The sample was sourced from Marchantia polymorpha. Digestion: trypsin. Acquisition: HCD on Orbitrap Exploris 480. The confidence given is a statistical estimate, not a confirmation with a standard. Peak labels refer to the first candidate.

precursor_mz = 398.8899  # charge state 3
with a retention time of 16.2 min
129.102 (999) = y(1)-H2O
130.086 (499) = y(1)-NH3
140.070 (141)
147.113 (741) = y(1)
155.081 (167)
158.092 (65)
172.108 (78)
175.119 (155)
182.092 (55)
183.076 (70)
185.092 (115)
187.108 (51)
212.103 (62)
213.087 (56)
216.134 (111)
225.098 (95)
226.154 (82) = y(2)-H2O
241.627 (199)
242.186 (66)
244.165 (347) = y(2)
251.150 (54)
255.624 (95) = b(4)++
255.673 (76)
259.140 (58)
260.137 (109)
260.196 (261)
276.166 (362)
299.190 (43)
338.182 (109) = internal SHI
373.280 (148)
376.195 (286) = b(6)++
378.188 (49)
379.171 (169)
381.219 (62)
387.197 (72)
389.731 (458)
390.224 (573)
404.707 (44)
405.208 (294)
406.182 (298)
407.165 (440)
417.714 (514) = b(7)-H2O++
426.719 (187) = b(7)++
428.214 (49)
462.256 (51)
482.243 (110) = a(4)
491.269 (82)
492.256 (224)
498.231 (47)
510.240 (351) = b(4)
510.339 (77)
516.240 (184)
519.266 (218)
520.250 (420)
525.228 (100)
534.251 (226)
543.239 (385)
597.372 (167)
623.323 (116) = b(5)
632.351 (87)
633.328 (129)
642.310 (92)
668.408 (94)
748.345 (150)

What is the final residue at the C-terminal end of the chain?
K, that is, lysine.

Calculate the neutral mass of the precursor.
By the relation M = (m/z − 1.00728) × 3, M is 1193.648 Da.

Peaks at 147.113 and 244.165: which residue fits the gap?
The spacing comes out at 97.052. That corresponds to proline (P), residue mass 97.053.

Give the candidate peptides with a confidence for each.
1. RESHIQTVPK, 0.99

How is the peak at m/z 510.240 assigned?
Assignment for m/z 510.240: b(4), i.e. the first 4 residues (RESH), charge 1+.

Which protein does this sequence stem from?
Ubiquitin-like domain-containing protein (AXG93_285s1340, A0A176VS16), residues 138 to 147.